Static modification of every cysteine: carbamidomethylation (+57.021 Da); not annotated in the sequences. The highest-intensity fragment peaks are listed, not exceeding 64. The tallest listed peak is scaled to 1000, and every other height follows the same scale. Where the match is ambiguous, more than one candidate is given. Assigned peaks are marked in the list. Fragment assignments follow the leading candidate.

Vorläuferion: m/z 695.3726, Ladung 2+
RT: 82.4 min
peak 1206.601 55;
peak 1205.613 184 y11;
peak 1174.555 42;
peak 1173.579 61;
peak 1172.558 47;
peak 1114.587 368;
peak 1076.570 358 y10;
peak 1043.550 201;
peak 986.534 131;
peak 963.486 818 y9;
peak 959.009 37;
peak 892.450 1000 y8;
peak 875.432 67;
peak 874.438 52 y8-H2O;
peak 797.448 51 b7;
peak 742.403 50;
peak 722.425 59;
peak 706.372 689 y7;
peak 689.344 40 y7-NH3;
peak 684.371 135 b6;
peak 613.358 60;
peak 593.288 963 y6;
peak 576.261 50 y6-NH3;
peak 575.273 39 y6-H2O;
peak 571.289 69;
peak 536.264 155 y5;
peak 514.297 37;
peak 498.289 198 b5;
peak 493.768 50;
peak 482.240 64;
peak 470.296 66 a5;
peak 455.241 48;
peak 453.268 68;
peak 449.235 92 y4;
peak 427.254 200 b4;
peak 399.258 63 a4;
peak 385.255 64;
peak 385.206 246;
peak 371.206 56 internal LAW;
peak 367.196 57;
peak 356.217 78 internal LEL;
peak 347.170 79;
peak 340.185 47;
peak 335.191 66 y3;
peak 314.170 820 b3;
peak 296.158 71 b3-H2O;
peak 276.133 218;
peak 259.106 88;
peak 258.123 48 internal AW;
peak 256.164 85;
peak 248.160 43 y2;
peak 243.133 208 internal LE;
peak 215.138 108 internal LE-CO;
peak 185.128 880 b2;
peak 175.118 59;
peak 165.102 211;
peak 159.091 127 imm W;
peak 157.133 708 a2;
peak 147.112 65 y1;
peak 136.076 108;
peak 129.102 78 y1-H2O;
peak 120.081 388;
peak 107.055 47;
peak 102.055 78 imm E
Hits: {"ALELAWLGSNSTK": 0.99}
Modified residues: none | Chemical formula: C62H100N16O20 | Mass error: +0.5 ppm | Explained intensity: 73% | Bond coverage: 11 of 12 | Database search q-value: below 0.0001 | From protein: Uncharacterized protein (AXG93_399s1250, A0A176WL04) | Position in protein: 1508-1520 | Organism: Marchantia polymorpha | Observed mass: 1388.731 Da

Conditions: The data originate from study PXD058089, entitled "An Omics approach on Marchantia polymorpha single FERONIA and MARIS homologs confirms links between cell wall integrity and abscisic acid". Taxon: Marchantia polymorpha. Enzyme: trypsin. Instrument used: Q Exactive Plus. Fragmentation used: HCD.